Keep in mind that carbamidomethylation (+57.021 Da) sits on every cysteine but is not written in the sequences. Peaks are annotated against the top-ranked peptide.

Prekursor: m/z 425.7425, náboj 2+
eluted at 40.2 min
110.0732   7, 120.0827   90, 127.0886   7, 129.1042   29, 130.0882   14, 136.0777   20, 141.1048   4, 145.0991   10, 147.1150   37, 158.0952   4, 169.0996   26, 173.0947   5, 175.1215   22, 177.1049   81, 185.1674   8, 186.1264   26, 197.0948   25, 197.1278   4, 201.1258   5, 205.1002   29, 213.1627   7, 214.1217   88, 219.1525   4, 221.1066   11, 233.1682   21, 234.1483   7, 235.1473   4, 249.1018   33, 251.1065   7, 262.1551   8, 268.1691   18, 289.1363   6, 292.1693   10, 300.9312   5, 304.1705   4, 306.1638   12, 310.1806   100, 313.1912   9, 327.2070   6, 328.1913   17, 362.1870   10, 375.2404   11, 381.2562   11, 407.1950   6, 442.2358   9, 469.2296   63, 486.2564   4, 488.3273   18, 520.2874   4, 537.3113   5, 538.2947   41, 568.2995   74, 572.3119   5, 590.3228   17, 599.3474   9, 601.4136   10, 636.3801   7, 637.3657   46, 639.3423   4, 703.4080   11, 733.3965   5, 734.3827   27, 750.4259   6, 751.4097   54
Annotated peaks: 147.1150 = y1+ +K, 310.1806 = y2+ +Y, 538.2947 = y4+ +LN[Deamidated], 637.3657 = y5+ +V, 751.4097 = y6+ +N, 214.1217 = b2+ +VN, 313.1912 = b3+ +V, 129.1042 = y1-H2O+, 130.0882 = y1-NH3+, 292.1693 = y2-H2O+, 520.2874 = y4-H2O+, 734.3827 = y6-NH3+, 197.0948 = b2-NH3+, 186.1264 = a2+, 327.2070 = internal NVL, 328.1913 = internal VLN[Deamidated], 442.2358 = internal NVLN[Deamidated], 136.0777 = Imm-Y
Candidates:
1) VNVLN[Deamidated]YK (98%)
Modified residues: deamidation on N5
Cleavages seen: 5 of 6
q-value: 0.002
Protein: Large ribosomal subunit protein uL23 (rplW, A0A1D2LV84)
Species: Brochothrix thermosphacta
Precursor neutral mass: 849.470 Da
Residues whose order the peaks leave open: L4-N5

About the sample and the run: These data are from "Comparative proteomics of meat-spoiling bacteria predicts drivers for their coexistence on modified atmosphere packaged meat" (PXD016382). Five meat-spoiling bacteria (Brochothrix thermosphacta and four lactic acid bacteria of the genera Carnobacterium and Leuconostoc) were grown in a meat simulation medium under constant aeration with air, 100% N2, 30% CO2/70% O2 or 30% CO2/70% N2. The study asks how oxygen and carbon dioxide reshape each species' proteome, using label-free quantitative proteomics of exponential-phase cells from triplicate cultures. Sample conditions: material: bacterial cells; medium: meat simulation medium; time: exponential growth phase. Digestion: trypsin. Mass spectrometer Q Exactive HF-X, fragmentation HCD.